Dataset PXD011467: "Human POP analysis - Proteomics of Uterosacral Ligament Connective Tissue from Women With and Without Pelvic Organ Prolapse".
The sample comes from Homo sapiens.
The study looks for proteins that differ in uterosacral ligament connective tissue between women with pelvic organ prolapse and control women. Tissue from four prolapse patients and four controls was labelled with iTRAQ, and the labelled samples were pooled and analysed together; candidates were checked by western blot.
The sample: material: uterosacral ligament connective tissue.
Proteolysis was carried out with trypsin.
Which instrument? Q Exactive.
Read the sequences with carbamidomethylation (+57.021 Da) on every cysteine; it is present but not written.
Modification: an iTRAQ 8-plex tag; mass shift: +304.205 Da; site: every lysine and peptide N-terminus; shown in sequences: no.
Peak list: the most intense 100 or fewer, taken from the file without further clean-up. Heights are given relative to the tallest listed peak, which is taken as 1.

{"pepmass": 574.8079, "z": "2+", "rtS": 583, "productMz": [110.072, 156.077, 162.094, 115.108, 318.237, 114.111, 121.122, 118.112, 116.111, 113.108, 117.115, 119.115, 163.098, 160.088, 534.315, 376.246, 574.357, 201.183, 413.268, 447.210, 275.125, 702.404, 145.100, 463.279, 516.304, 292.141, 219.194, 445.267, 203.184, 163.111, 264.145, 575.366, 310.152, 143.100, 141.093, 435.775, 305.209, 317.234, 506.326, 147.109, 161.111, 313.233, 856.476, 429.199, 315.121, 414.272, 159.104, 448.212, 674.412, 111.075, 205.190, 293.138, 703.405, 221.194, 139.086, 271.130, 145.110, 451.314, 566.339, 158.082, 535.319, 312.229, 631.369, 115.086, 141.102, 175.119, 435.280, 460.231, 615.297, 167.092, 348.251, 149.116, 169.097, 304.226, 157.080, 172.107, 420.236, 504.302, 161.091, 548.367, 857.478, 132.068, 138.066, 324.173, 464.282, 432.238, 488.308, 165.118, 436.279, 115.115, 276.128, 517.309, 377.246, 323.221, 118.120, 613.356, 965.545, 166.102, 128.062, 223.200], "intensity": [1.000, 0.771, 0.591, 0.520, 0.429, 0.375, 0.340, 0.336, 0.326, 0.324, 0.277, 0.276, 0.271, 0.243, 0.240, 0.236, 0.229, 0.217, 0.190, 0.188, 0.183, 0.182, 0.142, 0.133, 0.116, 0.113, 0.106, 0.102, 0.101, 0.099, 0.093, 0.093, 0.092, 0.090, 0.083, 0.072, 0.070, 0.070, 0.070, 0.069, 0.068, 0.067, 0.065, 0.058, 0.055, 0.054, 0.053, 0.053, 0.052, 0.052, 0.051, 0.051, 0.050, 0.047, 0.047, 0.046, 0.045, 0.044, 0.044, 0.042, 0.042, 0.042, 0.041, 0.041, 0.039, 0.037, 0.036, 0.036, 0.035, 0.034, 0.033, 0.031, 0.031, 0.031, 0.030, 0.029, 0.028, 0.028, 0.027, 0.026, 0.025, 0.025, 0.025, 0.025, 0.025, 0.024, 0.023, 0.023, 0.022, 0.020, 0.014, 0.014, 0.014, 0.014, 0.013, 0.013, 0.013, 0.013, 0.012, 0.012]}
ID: ASAPAPGHH
Match confidence: very high, 99%
Chemical formula: C43[13C]7H77N16[15N]O14 | Intensity explained: 61% | Bond coverage: 7 of 8 | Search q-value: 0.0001 | From protein: ATP synthase F(0) complex subunit j, mitochondrial (ATP5MJ, P56378) | Position in protein: 50-58 | Taxon: Homo sapiens | Observed mass: 1147.601 Da | Stretches of unproven order: P6-G7
Peak labels: {"156.077": "y1 +H", "293.138": "y2 +H", "447.210": "y4 +PG", "615.297": "y6 +PA", "376.246": "b1 +A", "463.279": "b2 +S", "534.315": "b3 +A", "631.369": "b4 +P", "702.404": "b5 +A", "856.476": "b7 +PG", "138.066": "y1-H2O", "275.125": "y2-H2O", "429.199": "y4-H2O", "445.267": "b2-H2O", "516.304": "b3-H2O", "613.356": "b4-H2O", "348.251": "a1", "435.280": "a2", "506.326": "a3", "674.412": "a5", "141.102": "int(AP-CO)", "169.097": "int(AP)", "292.141": "int(PGH)", "460.231": "int(PAPGH)", "110.072": "immonium H", "305.209": "cleaved tag", "113.108": "reporter ion", "114.111": "reporter ion", "115.108": "reporter ion", "115.115": "reporter ion", "116.111": "reporter ion", "117.115": "reporter ion", "118.112": "reporter ion", "118.120": "reporter ion", "119.115": "reporter ion", "121.122": "reporter ion", "111.075": "immonium H isotope", "157.080": "y1 isotope", "276.128": "y2-H2O isotope", "377.246": "b1 isotope", "448.212": "y4 isotope", "464.282": "b2 isotope", "517.309": "b3-H2O isotope", "535.319": "b3 isotope", "703.405": "b5 isotope", "857.478": "b7 isotope"}